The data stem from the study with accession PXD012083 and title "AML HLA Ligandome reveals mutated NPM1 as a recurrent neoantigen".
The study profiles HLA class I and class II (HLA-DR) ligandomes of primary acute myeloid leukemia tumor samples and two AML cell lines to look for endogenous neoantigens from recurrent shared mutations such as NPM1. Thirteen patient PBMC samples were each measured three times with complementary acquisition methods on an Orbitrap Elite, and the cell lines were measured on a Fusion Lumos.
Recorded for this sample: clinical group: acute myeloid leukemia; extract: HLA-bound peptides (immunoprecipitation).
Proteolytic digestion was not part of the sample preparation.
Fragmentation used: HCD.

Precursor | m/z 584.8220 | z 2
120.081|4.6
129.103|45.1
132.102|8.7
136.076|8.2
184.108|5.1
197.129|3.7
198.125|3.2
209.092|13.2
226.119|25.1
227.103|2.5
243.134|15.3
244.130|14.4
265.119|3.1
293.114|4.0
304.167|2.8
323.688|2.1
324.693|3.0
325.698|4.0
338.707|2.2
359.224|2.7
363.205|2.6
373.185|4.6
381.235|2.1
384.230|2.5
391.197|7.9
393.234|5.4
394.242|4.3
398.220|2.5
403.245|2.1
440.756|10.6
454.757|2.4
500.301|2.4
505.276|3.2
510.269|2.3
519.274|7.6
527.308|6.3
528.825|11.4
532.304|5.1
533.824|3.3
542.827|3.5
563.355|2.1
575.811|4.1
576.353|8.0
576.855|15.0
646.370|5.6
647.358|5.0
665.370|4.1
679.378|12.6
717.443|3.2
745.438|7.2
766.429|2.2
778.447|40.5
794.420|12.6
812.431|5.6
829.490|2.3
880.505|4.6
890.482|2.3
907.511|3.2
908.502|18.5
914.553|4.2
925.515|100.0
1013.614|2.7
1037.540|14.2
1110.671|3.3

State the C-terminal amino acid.
Leucine or isoleucine, symbol L/I.

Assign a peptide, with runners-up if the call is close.
- DKFVRVYEL [0.99]

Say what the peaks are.
* 132.102 = y1
* 679.378 = y5
* 778.447 = y6
* 925.515 = y7
* 527.308 = y8^2
* 244.130 = b2
* 391.197 = b3
* 646.370 = b5
* 323.688 = b5^2
* 745.438 = b6
* 908.502 = b7
* 454.757 = b7^2
* 1037.540 = b8
* 519.274 = b8^2
* 243.134 = y2-H2O
* 907.511 = y7-H2O
* 226.119 = b2-H2O
* 227.103 = b2-NH3
* 373.185 = b3-H2O
* 890.482 = b7-H2O
* 510.269 = b8-H2O^2
* 363.205 = a3
* 717.443 = a6
* 880.505 = a7
* 575.811 = precursor-H2O^2
* 265.119 = int. YE-CO
* 293.114 = int. YE
* 403.245 = int. FVR
* 120.081 = imm F
* 136.076 = imm Y

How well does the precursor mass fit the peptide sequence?
We calculate m/z 584.8217, so the error is +0.5 ppm.